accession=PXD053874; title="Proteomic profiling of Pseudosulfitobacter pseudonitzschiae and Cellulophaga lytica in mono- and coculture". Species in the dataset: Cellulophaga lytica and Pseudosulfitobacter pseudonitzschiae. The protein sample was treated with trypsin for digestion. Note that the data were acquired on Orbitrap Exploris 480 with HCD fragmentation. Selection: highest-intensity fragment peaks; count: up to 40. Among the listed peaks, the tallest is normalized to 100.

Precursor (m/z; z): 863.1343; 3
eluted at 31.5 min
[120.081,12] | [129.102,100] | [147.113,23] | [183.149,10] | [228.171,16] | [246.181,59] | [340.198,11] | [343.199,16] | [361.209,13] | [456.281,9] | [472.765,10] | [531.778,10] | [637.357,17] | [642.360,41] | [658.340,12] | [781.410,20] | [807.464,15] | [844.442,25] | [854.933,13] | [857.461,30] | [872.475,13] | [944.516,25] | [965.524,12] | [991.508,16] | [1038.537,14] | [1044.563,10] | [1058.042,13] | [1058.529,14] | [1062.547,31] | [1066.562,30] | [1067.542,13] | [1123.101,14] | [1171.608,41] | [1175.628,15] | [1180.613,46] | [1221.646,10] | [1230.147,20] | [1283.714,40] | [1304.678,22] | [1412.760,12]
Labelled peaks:
* 120.081 = immonium F
* 129.102 = y1-18
* 147.113 = y1
* 228.171 = b2
* 246.181 = y2
* 340.198 = int(PNK)
* 343.199 = b3
* 361.209 = y3
* 456.281 = b4
* 472.765 = y8^2
* 531.778 = b10^2
* 637.357 = y5
* 642.360 = y11^2
* 658.340 = b6
* 807.464 = y7
* 844.442 = b8
* 857.461 = precursor-17^3
* 872.475 = y15^2
* 944.516 = y8
* 965.524 = y17^2
* 991.508 = b9
* 1058.042 = y19-17^2
* 1062.547 = b10
* 1066.562 = y19^2
* 1123.101 = y20^2
* 1171.608 = b21^2
* 1175.628 = b11
* 1180.613 = y21^2
* 1221.646 = y22-17^2
* 1230.147 = y22^2
* 1283.714 = y11
* 1304.678 = b12
* 1412.760 = y12
Possible identities:
* KVDLSDSVFAIEPNKHAVYLDVK: 0.99
Modified residues: none
Elemental formula: C118H187N29O36
Monoisotopic mass: 2586.3694 Da
Mass error: +4.5 ppm
Intensity explained: 89%
Bonds covered: 16 of 22
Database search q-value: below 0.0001